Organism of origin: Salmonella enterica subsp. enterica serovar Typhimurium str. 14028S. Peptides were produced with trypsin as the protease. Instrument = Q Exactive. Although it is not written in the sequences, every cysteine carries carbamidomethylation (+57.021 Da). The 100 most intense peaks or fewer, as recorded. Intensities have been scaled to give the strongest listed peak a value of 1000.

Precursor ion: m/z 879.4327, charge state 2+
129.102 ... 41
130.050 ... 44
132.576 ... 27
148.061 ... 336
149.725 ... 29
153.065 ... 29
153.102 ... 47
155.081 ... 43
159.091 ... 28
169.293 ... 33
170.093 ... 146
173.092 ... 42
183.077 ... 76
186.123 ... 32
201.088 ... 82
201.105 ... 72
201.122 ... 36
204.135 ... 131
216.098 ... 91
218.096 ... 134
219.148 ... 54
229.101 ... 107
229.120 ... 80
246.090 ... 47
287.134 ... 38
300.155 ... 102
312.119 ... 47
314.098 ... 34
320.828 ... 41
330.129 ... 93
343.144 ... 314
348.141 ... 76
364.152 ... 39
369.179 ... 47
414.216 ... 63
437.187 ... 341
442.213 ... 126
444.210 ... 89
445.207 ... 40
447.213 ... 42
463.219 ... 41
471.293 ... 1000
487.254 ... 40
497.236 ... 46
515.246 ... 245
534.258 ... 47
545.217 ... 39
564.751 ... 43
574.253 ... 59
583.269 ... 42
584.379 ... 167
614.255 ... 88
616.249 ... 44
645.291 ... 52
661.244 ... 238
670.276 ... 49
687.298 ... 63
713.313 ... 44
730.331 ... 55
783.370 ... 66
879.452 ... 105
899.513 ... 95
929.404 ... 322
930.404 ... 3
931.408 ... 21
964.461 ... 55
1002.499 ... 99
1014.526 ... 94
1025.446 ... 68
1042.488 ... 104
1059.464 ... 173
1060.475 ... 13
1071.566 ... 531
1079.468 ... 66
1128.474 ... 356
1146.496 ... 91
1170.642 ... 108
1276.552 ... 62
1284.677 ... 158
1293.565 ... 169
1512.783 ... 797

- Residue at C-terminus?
  It is lysine (K).

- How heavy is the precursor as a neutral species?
  Taking the proton mass 1.00728 off the m/z and then multiplying by 2 gives 1756.851 Da.

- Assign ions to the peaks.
  204.135 is y2, 471.293 is y5, 584.379 is y6, 899.513 is y9, 1071.566 is y11, 1170.642 is y12, 1284.677 is y13, 1512.783 is y15, 246.090 is b2, 343.144 is b3, 687.298 is b6, 1059.464 is b10, 129.102 is y1-H2O, 186.123 is y2-H2O, 670.276 is b6-NH3, 218.096 is a2, 155.081 is int(PG), 201.105 is int(MP-CO), 201.122 is int(SL), 229.101 is int(MP), 229.120 is int(LD), 442.213 is int(PMNV), 1060.475 is b10 iso1

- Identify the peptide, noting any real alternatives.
  NMPMNVGDSLDIPGIGK - 99%

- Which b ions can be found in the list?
  b2, b3, b6 and b10.

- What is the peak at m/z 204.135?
  mz=204.135; ion=y2; description=the last 2 residues (GK), charge 1+

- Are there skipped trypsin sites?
  There are none.